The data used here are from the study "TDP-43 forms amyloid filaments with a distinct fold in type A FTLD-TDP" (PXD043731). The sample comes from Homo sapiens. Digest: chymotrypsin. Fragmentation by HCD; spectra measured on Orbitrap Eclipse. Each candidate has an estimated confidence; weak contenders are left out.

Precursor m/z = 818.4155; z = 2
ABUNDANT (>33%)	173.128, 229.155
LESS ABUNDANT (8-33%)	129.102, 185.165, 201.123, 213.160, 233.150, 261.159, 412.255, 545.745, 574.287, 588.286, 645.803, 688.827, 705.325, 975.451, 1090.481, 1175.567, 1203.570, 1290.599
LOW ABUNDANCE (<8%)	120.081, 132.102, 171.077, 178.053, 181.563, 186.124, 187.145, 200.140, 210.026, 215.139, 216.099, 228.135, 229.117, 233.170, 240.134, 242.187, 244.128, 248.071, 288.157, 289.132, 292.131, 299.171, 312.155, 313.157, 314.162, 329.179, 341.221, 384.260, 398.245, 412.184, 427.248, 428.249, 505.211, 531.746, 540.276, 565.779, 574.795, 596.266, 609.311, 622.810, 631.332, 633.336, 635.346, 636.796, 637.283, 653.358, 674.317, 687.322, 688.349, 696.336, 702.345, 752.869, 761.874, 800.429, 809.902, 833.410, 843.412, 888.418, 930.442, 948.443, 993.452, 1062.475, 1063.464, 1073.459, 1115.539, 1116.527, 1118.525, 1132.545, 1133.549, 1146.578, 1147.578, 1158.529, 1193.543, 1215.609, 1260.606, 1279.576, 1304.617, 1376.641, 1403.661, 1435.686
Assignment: SISC(cam)KEKDNIDITL, 99%
PTMs: carbamidomethylation on C4 | Calculated mass: 1634.8185 Da | Intensity explained: 32% | Bonds covered: 10 of 13 | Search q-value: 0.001 | Observed mass: 1634.816 Da | Residues the ladder does not order: S1-I2, C4-E6
Explained peaks: 132.10 = y1, 233.15 = y2, 1435.69 = y12, 201.12 = b2, 288.16 = b3, 705.33 = b6, 833.41 = b7, 948.44 = b8, 1062.48 = b9, 531.75 = b9++, 1175.57 = b10, 588.29 = b10++, 1290.60 = b11, 645.80 = b11++, 1403.66 = b12, 702.35 = b12++, 752.87 = b13++, 215.14 = y2-H2O, 687.32 = b6-H2O, 930.44 = b8-H2O, 1158.53 = b10-NH3, 636.80 = b11-H2O++, 637.28 = b11-NH3++, 173.13 = a2, 1147.58 = a10, 809.90 = prec-NH3++